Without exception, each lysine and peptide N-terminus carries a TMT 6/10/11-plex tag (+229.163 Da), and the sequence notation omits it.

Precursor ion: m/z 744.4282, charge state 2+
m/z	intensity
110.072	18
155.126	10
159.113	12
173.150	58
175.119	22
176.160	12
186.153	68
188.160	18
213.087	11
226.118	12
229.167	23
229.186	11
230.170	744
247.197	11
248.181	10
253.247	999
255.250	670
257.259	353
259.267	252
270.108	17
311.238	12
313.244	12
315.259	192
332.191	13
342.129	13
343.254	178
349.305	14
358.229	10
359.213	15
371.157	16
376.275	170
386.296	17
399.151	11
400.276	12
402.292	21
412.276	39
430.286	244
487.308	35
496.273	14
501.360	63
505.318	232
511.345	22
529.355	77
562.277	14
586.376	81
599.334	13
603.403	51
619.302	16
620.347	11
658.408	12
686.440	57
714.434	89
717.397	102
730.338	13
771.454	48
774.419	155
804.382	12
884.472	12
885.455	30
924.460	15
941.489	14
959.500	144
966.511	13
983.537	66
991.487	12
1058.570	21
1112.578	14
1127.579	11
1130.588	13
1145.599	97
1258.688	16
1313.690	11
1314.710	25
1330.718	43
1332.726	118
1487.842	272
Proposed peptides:
- ISVGQGPDEK	99%
Mods: only the fixed ones
Calculated mass: 1486.8397 Da
Intensity explained: 52%
Observed mass: 1486.842 Da
Order not shown by the fragments: none
Peak assignments: 230.17 intact tag, 270.11 GPD internal, 315.26 a1, 342.13 PDE internal, 343.25 b1, 376.28 y1, 399.15 GPDE internal, 402.29 a2, 412.28 b2-H2O, 430.29 b2, 487.31 y2-H2O, 501.36 a3, 505.32 y2, 511.35 b3-H2O, 529.36 b3, 586.38 b4, 620.35 y3, 686.44 a5, 714.43 b5, 717.40 y4, 771.45 b6, 774.42 y5, 884.47 y6-H2O, 885.46 y6-NH3, 941.49 y7-H2O, 959.50 y7, 966.51 b8-NH3, 983.54 b8, 1058.57 y8, 1112.58 b9, 1127.58 y9-H2O, 1145.60 y9, 1487.84 parent

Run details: Sample organism: Lathyrus oleraceus subsp. oleraceus. Sample conditions: material: seed protein isolate. Protease for the digest: trypsin. The mass spectrometer was Q Exactive.